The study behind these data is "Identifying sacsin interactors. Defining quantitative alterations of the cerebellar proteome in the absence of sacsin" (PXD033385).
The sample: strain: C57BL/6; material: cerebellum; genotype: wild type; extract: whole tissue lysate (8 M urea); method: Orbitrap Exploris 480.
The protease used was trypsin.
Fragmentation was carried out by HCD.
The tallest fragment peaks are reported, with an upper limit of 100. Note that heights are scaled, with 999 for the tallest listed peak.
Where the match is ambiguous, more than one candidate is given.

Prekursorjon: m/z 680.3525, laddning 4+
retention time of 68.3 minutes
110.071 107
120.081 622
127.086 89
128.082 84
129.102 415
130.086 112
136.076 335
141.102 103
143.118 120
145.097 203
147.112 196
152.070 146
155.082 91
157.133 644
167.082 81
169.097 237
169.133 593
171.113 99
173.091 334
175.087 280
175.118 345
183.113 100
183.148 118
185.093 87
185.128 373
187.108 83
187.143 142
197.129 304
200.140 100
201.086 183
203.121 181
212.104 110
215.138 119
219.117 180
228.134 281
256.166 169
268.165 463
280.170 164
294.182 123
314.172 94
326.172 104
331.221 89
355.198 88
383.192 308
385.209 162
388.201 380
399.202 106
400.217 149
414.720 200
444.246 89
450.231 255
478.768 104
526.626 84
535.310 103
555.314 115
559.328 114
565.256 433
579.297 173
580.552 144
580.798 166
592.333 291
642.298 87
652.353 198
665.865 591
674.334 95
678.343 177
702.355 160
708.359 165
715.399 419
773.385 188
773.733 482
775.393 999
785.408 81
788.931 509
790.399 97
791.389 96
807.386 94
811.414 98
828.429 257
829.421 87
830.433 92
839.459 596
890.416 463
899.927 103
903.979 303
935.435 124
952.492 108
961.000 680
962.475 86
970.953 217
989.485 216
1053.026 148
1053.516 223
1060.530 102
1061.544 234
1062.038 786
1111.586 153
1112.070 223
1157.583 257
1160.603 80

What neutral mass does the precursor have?
That works out to 2717.381 Da: (m/z − 1.00728) × 4.

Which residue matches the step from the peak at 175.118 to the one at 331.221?
Difference 156.103, in line with arginine (R) (residue mass 156.101).

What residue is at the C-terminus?
Arginine, i.e. R.

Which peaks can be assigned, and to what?
1062.04 is y17^2, 961.00 is y16^2, 120.08 is imm F, 839.46 is y14^2, 169.13 is internal PV-CO, 665.87 is y11^2, 788.93 is y13^2, 773.73 is y19^3, 268.17 is b3-H2O, 715.40 is y12^2, 175.12 is y1, 173.09 is b2, 383.19 is b4-NH3, 197.13 is internal PV, 903.98 is y15^2, 592.33 is y10^2, 228.13 is internal LN, 828.43 is y7, 1053.52 is y17-NH3^2, 145.10 is a2, 414.72 is y7^2, 708.36 is y17^3, 280.17 is y4^2, 400.22 is b4, 1053.03 is y17-H2O^2, 187.14 is internal TL-CO, 215.14 is internal TL, 559.33 is y4, 212.10 is internal NP, 952.49 is y16-NH3^2, 399.20 is internal PVW[Oxidation], 478.77 is y8^2, 535.31 is y9^2, 200.14 is internal LN-CO, 811.41 is y7-NH3, 155.08 is b2-H2O, 331.22 is y2, 444.25 is y11^3

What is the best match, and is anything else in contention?
ATLNPVW[Oxidation]NETFVFNLKPGDVERR, 0.90

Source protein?
Protein kinase C gamma type (PRKCG, P05129, Homo sapiens), residues 217 to 239 (not unique: other genes encoding it, 1).

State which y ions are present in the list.
y1, y2, y4, y7, y8, y9, y10, y11, y12, y13, y14, y15, y16, y17 and y19.

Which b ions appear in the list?
b2 and b4.

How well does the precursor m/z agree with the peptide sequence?
Computed m/z 680.3554, giving -4.3 ppm error.